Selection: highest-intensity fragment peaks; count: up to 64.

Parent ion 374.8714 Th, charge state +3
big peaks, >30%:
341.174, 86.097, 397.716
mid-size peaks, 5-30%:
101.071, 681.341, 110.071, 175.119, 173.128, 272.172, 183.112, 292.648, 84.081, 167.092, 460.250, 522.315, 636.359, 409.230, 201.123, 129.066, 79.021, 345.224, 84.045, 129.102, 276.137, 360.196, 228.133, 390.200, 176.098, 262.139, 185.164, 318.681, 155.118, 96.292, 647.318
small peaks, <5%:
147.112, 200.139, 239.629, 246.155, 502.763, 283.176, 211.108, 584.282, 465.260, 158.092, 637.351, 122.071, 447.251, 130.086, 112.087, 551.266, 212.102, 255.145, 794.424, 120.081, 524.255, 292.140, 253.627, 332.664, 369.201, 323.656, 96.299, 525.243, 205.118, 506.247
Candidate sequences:
1. GATVLPH[+57.0215]GTGR: moderate, 70%
Precursor neutral mass: 1121.592 Da
Ion assignments: y1 175.119 | y5 584.282 | y5²⁺ 292.648 | y6 681.341 | y6²⁺ 341.174 | y7 794.424 | y7²⁺ 397.716 | y8²⁺ 447.251 | b2 129.066 | y1-NH3 158.092 | y6-NH3²⁺ 332.664 | b3-H2O 212.102 | a2 101.071 | int TV-CO 173.128 | int TV-H2O 183.112 | int TV 201.123 | int PH[+57.0215] 292.140 | immonium L/I 86.097 | immonium H 110.071 | immonium R-NH3 112.087

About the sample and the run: Organism: Escherichia coli. The sample was digested using trypsin. MS/MS on Q Exactive, fragmentation by HCD.